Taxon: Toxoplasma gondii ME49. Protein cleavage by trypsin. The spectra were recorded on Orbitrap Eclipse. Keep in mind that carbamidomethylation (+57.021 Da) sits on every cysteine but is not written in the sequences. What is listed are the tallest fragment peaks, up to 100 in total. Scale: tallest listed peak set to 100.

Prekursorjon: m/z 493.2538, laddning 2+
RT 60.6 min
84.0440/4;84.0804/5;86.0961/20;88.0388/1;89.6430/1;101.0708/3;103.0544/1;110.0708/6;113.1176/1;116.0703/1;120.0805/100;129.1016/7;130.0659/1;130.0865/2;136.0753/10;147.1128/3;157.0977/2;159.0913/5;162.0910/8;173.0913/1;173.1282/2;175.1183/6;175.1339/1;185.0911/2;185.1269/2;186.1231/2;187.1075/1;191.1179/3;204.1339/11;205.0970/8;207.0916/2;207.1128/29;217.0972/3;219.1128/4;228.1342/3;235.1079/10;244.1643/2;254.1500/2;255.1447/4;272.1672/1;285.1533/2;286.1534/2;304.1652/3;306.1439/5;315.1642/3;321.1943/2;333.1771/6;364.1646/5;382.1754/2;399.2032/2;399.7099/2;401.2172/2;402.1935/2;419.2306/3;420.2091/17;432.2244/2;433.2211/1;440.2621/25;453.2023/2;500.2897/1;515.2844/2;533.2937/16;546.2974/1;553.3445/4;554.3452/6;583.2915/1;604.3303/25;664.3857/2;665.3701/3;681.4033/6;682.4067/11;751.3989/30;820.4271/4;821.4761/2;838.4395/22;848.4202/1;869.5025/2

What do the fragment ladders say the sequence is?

With m/z 493.2538 and charge 2+, the precursor has a neutral mass of 984.493 Da.

y series, C-terminal residue first, counted from water plus a proton (19.018):
y1 147.1128: +128.0950 = K
y2 204.1339: +57.0211 = G
y3 333.1771: +129.0432 = E
y4 420.2091: +87.0320 = S
y5 533.2937: +113.0846 = L/I
y6 604.3303: +71.0366 = A
y7 751.3989: +147.0686 = F
Beyond the last y ion, up to the whole peptide (MH+): 234.10 = a gap that fits A + Y, or F + S, or H + P (order open)

From a start of one proton (1.007), the b ions read from the N-terminal end:
b2 235.1079: +234.1006 = a gap that fits A + Y, or F + S, or H + P (order open)
b3 382.1754: +147.0675 = F

That gives <234.1006>FALSEGK; these steps do not settle the rest. L stands for leucine or isoleucine, which have the same mass.

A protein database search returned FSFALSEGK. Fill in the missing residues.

FS accounts for the 234.1006 gap (calc. 234.100).
Peptide mass: 984.492 Da (calculated).

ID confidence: 99%
Marked peaks: 84.0440 imm(E-H2O), 84.0804 imm(K-NH3), 86.0961 imm(L/I), 120.0805 imm(F), 129.1016 y1-H2O, 130.0865 y1-NH3, 147.1128 y1, 185.1269 internal AL, 186.1231 y2-H2O, 187.1075 y2-NH3, 191.1179 internal FA-CO, 204.1339 y2, 207.1128 a2, 217.0972 b2-H2O, 219.1128 internal FA, 235.1079 b2, 306.1439 internal SFA, 315.1642 y3-H2O, 333.1771 y3, 364.1646 b3-H2O, 382.1754 b3, 419.2306 internal SFAL, 420.2091 y4, 515.2844 y5-H2O, 533.2937 y5, 604.3303 y6, 751.3989 y7, 820.4271 y8-H2O
Another precursor seems to contribute: FGVQIPAPR (2+), giving 175.1183 y1, 205.0970 b2, 304.1652 b3, 432.2244 b4, 440.2621 y4, 553.3445 y5, 681.4033 y6